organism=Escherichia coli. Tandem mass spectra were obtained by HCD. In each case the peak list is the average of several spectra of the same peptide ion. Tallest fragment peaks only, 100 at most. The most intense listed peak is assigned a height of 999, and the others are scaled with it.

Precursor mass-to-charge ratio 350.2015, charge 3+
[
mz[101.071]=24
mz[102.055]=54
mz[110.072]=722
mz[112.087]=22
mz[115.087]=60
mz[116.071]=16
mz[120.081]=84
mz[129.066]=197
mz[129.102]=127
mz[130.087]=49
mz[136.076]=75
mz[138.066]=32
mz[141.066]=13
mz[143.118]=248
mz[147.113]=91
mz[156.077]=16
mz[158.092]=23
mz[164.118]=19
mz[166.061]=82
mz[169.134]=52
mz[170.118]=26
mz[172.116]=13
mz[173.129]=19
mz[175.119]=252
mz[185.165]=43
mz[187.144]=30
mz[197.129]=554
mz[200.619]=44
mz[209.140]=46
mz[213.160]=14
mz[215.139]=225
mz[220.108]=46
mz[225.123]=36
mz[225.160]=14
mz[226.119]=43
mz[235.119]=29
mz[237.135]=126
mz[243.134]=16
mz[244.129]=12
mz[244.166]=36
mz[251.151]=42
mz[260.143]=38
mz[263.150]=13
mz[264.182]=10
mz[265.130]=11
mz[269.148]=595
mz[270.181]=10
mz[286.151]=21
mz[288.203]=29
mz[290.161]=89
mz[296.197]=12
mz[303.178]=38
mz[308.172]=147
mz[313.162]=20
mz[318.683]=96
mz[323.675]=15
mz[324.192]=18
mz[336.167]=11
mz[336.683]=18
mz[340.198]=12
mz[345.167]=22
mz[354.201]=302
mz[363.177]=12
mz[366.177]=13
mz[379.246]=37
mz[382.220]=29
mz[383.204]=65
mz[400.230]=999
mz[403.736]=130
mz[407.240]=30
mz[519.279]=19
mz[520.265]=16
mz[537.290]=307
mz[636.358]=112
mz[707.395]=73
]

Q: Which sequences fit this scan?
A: EIVAVHPQR 99%

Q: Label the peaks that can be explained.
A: 101.07 immonium Q, 102.06 a1, 110.07 immonium H, 112.09 immonium R-NH3, 158.09 y1-NH3, 175.12 y1, 185.17 internal-IV-CO, 200.62 y3 2+, 209.14 internal-VH-CO, 213.16 internal-IV, 215.14 a2, 225.12 b2-H2O, 226.12 internal-PQ, 235.12 internal-HP, 237.14 internal-VH, 243.13 b2, 269.15 y4 2+, 270.18 internal-VAV, 286.15 y2-NH3, 303.18 y2, 308.17 internal-AVH, 318.68 y5 2+, 324.19 b3-H2O, 354.20 y6 2+, 363.18 internal-HPQ, 382.22 y3-H2O, 383.20 y3-NH3, 400.23 y3, 403.74 y7 2+, 407.24 internal-VAVH, 519.28 y4-H2O, 520.27 y4-NH3, 537.29 y4, 636.36 y5, 707.40 y6

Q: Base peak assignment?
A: m/z: 400.230 | Ion: y3 | Description: the last 3 residues (PQR), charge 1+

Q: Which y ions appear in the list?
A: y1, y2, y3, y4, y5, y6 and y7.